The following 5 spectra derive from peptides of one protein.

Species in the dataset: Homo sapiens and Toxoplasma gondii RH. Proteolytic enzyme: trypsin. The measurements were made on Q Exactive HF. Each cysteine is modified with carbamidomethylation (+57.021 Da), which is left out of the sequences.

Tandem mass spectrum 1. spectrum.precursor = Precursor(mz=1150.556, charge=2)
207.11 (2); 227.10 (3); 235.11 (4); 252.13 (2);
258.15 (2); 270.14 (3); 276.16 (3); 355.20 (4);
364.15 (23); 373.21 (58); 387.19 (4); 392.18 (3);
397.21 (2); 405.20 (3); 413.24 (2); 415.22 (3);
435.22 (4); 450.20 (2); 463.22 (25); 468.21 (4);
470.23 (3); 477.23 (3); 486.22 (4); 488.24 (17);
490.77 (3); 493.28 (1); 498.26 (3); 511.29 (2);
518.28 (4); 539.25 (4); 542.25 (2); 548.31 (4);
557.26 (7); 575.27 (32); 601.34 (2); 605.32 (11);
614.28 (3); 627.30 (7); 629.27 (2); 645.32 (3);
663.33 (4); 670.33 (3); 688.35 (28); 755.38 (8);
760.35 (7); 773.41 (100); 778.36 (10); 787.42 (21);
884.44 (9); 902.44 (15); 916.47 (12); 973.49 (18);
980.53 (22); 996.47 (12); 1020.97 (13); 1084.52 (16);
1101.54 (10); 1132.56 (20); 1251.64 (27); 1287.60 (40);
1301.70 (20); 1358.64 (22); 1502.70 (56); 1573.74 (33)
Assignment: LGAPATSEAGSAGEQAEPASLEEK, high
Interpreted peaks:
mz,ion
227.10,internal EP
252.13,internal PAT-H2O
258.15,y2-H2O
270.14,internal PAT
276.16,y2
387.19,y3-H2O
405.20,y3
486.22,internal PATSE
493.28,b6-H2O
498.26,internal PASLE
511.29,b6
518.28,y4
557.26,internal PATSEA
605.32,y5
627.30,internal PASLEE
773.41,y7
778.36,y16-H2O++
884.44,y8-H2O
902.44,y8
973.49,y9
1020.97,y21-H2O++
1084.52,y10-NH3
1101.54,y10
1287.60,y12
1358.64,y13
1502.70,y15
1573.74,y16

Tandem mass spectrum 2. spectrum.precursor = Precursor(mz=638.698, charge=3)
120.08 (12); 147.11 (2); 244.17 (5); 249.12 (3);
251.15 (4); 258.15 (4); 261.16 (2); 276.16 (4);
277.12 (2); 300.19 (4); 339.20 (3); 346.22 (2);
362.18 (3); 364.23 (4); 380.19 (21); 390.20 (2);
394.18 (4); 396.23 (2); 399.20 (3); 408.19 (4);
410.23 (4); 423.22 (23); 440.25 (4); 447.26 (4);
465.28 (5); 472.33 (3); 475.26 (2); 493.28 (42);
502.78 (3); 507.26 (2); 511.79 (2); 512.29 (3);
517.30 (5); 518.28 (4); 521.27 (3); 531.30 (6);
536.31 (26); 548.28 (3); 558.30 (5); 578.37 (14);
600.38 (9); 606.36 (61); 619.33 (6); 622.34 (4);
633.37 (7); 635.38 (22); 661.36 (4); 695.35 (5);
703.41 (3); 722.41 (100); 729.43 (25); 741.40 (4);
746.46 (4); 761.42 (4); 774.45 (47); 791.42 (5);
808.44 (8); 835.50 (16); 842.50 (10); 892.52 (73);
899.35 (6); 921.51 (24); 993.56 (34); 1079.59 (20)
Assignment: LEHLLPAFTGISVLFEK, high
Interpreted peaks:
mz,ion
120.08,Imm-F
147.11,y1
249.12,internal FT
251.15,internal HL
258.15,y2-H2O
261.16,internal LF
276.16,y2
277.12,internal FE
300.19,internal ISV
362.18,b3-H2O
364.23,internal HLL
380.19,b3
390.20,internal LFE
423.22,y3
447.26,internal SVLF
465.28,a4
493.28,b4
502.78,b9-H2O++
511.79,b9++
536.31,y4
578.37,a5
606.36,b5
635.38,y5
703.41,b6
722.41,y6
746.46,a7
774.45,b7
835.50,y7
892.52,y8
993.56,y9
1079.59,b10

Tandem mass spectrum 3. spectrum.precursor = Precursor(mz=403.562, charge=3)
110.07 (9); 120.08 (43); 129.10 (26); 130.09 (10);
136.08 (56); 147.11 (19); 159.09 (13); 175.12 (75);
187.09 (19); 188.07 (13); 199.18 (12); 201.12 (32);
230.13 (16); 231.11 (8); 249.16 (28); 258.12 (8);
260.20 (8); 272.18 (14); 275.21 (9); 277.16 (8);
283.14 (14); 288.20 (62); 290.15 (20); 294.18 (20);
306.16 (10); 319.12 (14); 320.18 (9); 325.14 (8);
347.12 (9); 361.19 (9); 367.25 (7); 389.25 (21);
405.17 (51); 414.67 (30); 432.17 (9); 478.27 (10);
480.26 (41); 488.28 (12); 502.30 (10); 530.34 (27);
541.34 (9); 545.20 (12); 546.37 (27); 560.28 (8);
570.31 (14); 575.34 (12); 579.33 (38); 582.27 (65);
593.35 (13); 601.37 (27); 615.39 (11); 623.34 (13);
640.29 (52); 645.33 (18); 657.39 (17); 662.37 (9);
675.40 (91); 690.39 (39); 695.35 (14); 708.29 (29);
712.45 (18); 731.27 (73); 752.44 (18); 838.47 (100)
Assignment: AWLYESALKK, high
Interpreted peaks:
mz,ion
129.10,y1-H2O
130.09,y1-NH3
136.08,Imm-Y
147.11,y1
159.09,Imm-W
230.13,a2
258.12,b2
275.21,y2
546.37,y5
657.39,y6-H2O
675.40,y6
838.47,y7

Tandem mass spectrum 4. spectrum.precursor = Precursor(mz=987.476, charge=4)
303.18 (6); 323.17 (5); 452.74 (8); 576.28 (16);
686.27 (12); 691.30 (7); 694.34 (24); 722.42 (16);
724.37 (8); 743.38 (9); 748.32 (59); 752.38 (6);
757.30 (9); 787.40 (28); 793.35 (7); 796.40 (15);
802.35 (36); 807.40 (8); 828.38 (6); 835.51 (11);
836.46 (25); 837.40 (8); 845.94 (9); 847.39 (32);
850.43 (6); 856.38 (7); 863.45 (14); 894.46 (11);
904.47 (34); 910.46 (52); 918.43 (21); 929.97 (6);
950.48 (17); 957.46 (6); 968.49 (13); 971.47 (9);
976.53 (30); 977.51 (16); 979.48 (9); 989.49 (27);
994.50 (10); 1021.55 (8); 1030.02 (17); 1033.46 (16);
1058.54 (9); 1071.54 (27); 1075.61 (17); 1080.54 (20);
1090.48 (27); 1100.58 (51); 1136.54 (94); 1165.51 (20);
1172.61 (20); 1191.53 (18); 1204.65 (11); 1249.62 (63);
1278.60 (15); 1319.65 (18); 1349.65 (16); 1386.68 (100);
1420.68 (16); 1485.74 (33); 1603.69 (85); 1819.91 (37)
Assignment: ISHFQHLIVEDQGSVEPAATLAPGEETGDAVGDSEGQR, high
Interpreted peaks:
mz,ion
303.18,y2
576.28,y5
691.30,y6
724.37,b12++
748.32,y7
787.40,b14-H2O++
793.35,y16-H2O++
796.40,b14++
802.35,y16++
845.94,b15++
847.39,y8
863.45,b7
910.46,b16++
918.43,y9
976.53,b8
994.50,b18++
1030.02,b19++
1033.46,y10
1071.54,b20-H2O++
1075.61,b9
1080.54,b20++
1090.48,y11
1172.61,b22++
1191.53,y12
1204.65,b10
1278.60,y37+++
1420.68,b27-NH3++
1603.69,y16
1819.91,b16

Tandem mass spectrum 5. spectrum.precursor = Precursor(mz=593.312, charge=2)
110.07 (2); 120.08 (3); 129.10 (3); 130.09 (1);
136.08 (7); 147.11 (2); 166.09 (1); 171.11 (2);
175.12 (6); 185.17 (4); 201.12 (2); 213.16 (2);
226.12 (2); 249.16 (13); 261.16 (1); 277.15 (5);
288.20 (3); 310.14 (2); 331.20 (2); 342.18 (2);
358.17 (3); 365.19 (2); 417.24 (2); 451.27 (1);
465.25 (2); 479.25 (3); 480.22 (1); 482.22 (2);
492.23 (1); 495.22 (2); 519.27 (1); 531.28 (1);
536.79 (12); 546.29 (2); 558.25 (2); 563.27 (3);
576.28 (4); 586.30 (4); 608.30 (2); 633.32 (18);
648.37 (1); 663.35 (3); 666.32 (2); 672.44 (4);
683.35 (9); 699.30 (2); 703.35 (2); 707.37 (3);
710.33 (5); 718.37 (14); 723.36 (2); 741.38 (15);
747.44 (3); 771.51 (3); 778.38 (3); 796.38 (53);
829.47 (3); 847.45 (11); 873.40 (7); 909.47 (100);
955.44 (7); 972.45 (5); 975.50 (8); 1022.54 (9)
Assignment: YIIYSEELR, high
Interpreted peaks:
mz,ion
136.08,Imm-Y
175.12,y1
249.16,a2
277.15,b2
288.20,y2
417.24,y3
546.29,y4
633.32,y5
796.38,y6
909.47,y7

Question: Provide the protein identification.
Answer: RAP domain-containing protein (BN1205_031130, B9QN87, Toxoplasma gondii).

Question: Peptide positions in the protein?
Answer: AWLYESALKK (362-371), LGAPATSEAGSAGEQAEPASLEEK (411-434), ISHFQHLIVEDQGSVEPAATLAPGEETGDAVGDSEGQR (572-609), LEHLLPAFTGISVLFEK (647-663), YIIYSEELR (1044-1052).

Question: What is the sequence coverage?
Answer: The sequence coverage is 98 of 1108 residues, equal to 9%.